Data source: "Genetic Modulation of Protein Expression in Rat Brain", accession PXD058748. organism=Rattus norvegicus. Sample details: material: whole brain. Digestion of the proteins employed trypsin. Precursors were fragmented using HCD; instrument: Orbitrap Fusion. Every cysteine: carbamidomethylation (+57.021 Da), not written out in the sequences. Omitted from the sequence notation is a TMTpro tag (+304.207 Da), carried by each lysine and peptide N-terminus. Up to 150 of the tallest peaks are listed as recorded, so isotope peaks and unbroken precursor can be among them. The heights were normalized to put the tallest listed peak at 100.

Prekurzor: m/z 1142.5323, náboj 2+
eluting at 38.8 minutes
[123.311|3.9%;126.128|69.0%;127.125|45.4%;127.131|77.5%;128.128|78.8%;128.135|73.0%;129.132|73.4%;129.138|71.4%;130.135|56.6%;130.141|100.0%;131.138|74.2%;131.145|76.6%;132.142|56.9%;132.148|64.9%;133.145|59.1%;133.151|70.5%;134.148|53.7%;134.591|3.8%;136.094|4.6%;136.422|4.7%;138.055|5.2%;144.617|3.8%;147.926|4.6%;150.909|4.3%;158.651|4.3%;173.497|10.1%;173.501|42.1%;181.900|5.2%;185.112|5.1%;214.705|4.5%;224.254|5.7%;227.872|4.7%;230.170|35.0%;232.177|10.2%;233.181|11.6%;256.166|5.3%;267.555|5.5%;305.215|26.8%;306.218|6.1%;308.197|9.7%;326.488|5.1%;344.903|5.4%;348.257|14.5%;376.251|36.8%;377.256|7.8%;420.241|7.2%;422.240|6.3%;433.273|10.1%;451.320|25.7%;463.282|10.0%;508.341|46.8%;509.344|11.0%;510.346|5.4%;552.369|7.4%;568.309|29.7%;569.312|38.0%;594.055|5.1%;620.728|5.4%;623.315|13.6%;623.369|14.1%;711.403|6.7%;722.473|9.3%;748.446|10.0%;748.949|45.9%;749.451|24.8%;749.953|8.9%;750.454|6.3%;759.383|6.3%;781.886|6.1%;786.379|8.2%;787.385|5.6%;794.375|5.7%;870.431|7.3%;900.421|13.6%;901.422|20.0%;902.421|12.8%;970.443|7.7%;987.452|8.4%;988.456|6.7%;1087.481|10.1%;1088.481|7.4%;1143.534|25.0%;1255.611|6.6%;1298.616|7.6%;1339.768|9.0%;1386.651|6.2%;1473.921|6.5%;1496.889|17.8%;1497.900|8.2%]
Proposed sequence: ASCYNSPLGCCSDGK (confident, 99%)
PTMs: only the fixed ones; Molecular formula: C81[13C]14H152N22[15N]4O32S3; Calculated mass: 2283.0579 Da; Explained intensity: 71%; Backbone bonds with an ion: 11 of 14; Protein match: Agrin (Agrn, P25304); Protein positions: 996-1010; Precursor neutral mass: 2283.050 Da
Assignments:
130.141 → reporter
128.128 → reporter
127.131 → reporter
131.145 → reporter
131.138 → reporter
129.132 → reporter
128.135 → reporter
129.138 → reporter
133.151 → reporter
126.128 → reporter
132.148 → reporter
133.145 → reporter
132.142 → reporter
130.135 → reporter
134.148 → reporter
508.341 → y2
127.125 → reporter
376.251 → b1
305.215 → whole tag
451.320 → y1
348.257 → a1
623.369 → y3
900.421 → b5
623.315 → b3
509.344 → y2 isotope
1087.481 → y7
463.282 → b2
987.452 → b6
786.379 → b4
377.256 → b1 isotope
1088.481 → y7 isotope
870.431 → y5
988.456 → b6 isotope
306.218 → whole tag isotope
787.385 → b4 isotope
510.346 → y2 2nd isotope